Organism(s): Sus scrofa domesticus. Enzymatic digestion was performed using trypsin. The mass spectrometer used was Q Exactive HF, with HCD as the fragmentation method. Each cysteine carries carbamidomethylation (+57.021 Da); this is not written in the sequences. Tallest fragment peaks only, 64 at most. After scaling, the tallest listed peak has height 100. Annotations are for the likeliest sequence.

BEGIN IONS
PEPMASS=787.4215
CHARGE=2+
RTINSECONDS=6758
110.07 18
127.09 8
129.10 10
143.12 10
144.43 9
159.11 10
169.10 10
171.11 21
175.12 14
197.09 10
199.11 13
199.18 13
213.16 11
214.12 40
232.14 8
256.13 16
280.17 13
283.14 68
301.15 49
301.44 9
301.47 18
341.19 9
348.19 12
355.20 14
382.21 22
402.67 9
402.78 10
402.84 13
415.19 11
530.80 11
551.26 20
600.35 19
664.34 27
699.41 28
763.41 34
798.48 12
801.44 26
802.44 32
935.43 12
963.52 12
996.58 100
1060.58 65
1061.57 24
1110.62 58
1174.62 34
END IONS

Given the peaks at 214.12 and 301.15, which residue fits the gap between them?
Peak-to-peak difference 87.03; matches serine (S), residue mass 87.03.

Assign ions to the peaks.
y1 +R: 175.12
y2 +G: 232.14
y5 +TAM[+15.9949]: 551.26
y6 +L: 664.34
y7 +V: 763.41
y7^2+: 382.21
y9 +TV: 963.52
y10 +P: 1060.58
y10^2+: 530.80
y11 +N: 1174.62
b2 +VN: 214.12
b3 +S: 301.15
y6-CH4SO: 600.35
y7-CH4SO: 699.41
y8-CH4SO: 798.48
y10-CH4SO: 996.58
y11-CH4SO: 1110.62
b2-NH3: 197.09
b3-H2O: 283.14
internal PT-CO: 171.11
internal PT: 199.11
internal VL: 213.16
internal NSVN: 415.19

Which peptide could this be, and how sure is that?
  VNSVNPTVVLTAM[+15.9949]GR - 99%